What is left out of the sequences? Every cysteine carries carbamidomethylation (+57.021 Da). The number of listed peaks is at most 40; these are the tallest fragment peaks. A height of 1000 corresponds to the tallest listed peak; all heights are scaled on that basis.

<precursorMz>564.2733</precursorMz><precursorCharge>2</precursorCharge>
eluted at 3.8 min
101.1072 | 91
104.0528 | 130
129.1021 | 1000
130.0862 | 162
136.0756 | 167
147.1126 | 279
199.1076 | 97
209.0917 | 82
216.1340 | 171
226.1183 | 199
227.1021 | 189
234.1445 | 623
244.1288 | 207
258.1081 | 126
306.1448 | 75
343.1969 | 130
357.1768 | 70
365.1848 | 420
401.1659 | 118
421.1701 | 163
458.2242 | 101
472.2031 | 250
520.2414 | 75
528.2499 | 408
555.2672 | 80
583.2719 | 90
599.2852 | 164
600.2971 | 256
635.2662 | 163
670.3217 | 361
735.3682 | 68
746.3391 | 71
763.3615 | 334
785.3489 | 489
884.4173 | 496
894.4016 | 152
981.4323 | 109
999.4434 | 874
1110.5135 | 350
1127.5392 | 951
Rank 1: KDVDAAYMSK
Chance of being right: 99%
Theoretical neutral mass: 1126.5329 Da; Mass error: -0.7 ppm; Explained intensity: 90%; Observed mass: 1126.532 Da; Order taken from the database: none
What each peak is:
* 147.1126 = y_1 +K
* 234.1445 = y_2 +S
* 365.1848 = y_3 +M
* 528.2499 = y_4 +Y
* 599.2852 = y_5 +A
* 670.3217 = y_6 +A
* 785.3489 = y_7 +D
* 884.4173 = y_8 +V
* 999.4434 = y_9 +D
* 244.1288 = b_2 +KD
* 343.1969 = b_3 +V
* 458.2242 = b_4 +D
* 600.2971 = b_6 +AA
* 763.3615 = b_7 +Y
* 894.4016 = b_8 +M
* 981.4323 = b_9 +S
* 129.1021 = y_1-18
* 130.0862 = y_1-17
* 226.1183 = b_2-18
* 227.1021 = b_2-17
* 583.2719 = b_6-17
* 746.3391 = b_7-17
* 101.1072 = a_1
* 216.1340 = a_2
* 735.3682 = a_7
* 555.2672 = precursor-18(2+)
* 1127.5392 = precursor
* 258.1081 = internal DAA
* 306.1448 = internal AAY
* 357.1768 = internal VDAA
* 401.1659 = internal DVDA
* 421.1701 = internal DAAY
* 104.0528 = M immonium
* 136.0756 = Y immonium

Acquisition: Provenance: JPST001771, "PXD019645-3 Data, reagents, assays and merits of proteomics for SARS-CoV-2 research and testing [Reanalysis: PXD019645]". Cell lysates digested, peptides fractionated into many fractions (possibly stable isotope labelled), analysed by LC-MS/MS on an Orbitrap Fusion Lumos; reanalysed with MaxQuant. The sample: material: cells. The enzyme used for digestion was trypsin. Acquisition was done on Orbitrap Fusion Lumos.